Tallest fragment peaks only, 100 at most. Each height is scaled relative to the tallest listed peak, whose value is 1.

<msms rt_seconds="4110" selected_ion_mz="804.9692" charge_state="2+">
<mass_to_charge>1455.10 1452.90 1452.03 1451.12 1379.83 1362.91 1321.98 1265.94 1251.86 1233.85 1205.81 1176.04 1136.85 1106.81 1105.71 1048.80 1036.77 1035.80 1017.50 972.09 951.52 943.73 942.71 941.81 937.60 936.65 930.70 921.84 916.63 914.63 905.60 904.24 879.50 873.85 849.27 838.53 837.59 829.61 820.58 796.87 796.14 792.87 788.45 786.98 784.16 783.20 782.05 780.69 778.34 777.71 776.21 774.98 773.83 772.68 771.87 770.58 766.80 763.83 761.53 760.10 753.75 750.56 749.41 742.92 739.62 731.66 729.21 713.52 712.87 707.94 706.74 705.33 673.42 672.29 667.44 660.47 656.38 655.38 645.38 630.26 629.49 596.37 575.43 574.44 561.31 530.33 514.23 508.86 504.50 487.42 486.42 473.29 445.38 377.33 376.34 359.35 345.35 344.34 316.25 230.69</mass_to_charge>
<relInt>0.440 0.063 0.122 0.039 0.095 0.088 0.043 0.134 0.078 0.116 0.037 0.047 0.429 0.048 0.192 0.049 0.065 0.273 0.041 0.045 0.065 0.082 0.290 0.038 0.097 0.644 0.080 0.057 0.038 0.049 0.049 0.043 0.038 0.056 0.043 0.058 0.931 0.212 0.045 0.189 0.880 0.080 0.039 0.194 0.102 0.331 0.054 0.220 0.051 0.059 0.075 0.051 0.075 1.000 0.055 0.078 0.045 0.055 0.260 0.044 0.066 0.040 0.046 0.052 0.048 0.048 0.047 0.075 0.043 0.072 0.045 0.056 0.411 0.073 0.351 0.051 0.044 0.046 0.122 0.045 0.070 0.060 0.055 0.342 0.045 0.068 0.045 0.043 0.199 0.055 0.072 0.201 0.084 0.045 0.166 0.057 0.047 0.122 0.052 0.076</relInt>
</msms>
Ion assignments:
y(1) +K(tmt)	376.34
y(2) +Q	504.50
y(3) +Y	667.44
y(4) +L	780.69
y(5) +G	837.59
y(6) +V	936.65
y(7) +V	1035.80
y(8) +T	1136.85
y(9) +E	1265.94
b(1) +(tmt)-N	344.34
b(2) +E	473.29
b(3) +T	574.44
b(4) +V	673.42
b(5) +V	772.68
b(6) +G	829.61
b(7) +L	942.71
b(8) +Y	1105.71
b(9) +Q	1233.85
y(1)-NH3	359.35
y(2)-H2O	486.42
y(5)-NH3	820.58
a(1)	316.25
a(2)	445.38
a(4)	645.38
a(9)	1205.81
prec-H2O^2	796.14
prec-NH3^2	796.87
y(1)+i	377.33
b(3)+i	575.43
b(5)+i	773.83
y(5)+i	838.53
y(6)+i	937.60
b(7)+i	943.73
y(7)+i	1036.77
b(8)+i	1106.81
Ranked matches:
1. (tmt)-NETVVGLYQK(tmt) | 99%
Monoisotopic mass: 1607.9289 Da | Error: -3.1 ppm | Matched intensity: 64% | Bonds covered: 9 of 9 | Precursor neutral mass: 1607.924 Da | Specificity: one end was not made by the enzyme

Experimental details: The sample derives from Mus musculus. Conditions of this sample: strain: Diversity Outbred; material: heart; mixed in run: 10 mice of ages 6, 12 and 18 months, both sexes. Proteins were cut into peptides with trypsin. Fragmentation was carried out by CID, with Orbitrap Fusion as the instrument. Expect fragment mass errors of up to 0.5 m/z.